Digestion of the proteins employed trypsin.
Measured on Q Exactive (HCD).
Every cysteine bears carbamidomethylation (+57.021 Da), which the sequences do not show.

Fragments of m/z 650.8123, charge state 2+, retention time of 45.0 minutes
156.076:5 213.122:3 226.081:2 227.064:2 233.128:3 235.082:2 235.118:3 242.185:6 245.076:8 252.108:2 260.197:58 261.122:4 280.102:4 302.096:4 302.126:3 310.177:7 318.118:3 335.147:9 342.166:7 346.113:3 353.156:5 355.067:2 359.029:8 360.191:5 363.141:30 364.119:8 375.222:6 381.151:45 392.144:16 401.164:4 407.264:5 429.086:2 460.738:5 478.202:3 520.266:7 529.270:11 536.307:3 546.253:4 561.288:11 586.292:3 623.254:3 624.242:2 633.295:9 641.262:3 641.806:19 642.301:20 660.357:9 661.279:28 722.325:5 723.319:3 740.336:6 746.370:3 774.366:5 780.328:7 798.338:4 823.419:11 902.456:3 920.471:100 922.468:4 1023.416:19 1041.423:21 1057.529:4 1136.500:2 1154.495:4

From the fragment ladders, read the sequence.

With m/z 650.8123 and charge 2+, the precursor has a neutral mass of 1299.610 Da.

y-ion ladder, read starting at the C-terminus, from H2O plus a proton (19.018):
y2 260.197: +241.179 = perhaps K + L/I (order unknown)
y3 375.222: +115.025 = D
y? 561.288: +186.066 = perhaps W, or A + D, or E + G (order unknown)
y? 660.357: +99.069 = V
y? 823.419: +163.062 = Y
y? 920.471: +97.052 = P
y? 1057.529: +137.058 = H
Gap between the last y ion and the whole peptide (MH+): 243.09 = perhaps D + Q, or E + N, or G + W (order unknown)

b-ion ladder, read starting at the N-terminus, from a single proton (1.007):
b? 381.151: +380.144 = residues left unassigned
b? 478.202: +97.051 = P
b? 641.262: +163.060 = Y
b? 740.336: +99.074 = V
b? 1041.423: +301.087 = perhaps D + W (order unknown)
b? 1154.495: +113.072 = L/I
Last b ion to MH+ minus water: 128.11 = K

Together the steps give [243.09]HPYV[186.066]DLK, with each open stretch written as its mass. Any L could be I.

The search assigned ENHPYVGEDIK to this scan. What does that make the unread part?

243.09: EN, 243.086 by calculation
186.066: GE, 186.064 by calculation
Whole peptide: calculated 1299.610 Da, measured 1299.610.

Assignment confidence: very high, 99%
Labelled peaks: 260.20 y2; 375.22 y3; 561.29 y5; 660.36 y6; 823.42 y7; 920.47 y8; 460.74 y8++; 1057.53 y9; 529.27 y9++; 586.29 y10++; 381.15 b3; 478.20 b4; 641.26 b5; 740.34 b6; 1041.42 b9; 1154.50 b10; 242.19 y2-H2O; 902.46 y8-H2O; 520.27 y9-H2O++; 226.08 b2-H2O; 227.06 b2-NH3; 363.14 b3-H2O; 364.12 b3-NH3; 623.25 b5-H2O; 624.24 b5-NH3; 722.33 b6-H2O; 723.32 b6-NH3; 780.33 b7-NH3; 1023.42 b9-H2O; 1136.50 b10-H2O; 353.16 a3; 641.81 parent-H2O++; 642.30 parent-NH3++; 233.13 int(PY-CO); 235.12 int(HP); 245.08 int(ED); 252.11 int(NH); 261.12 int(PY); 302.10 int(GED); 360.19 int(PYV); 401.16 int(VGED); 546.25 int(PYVGE); 661.28 int(PYVGED)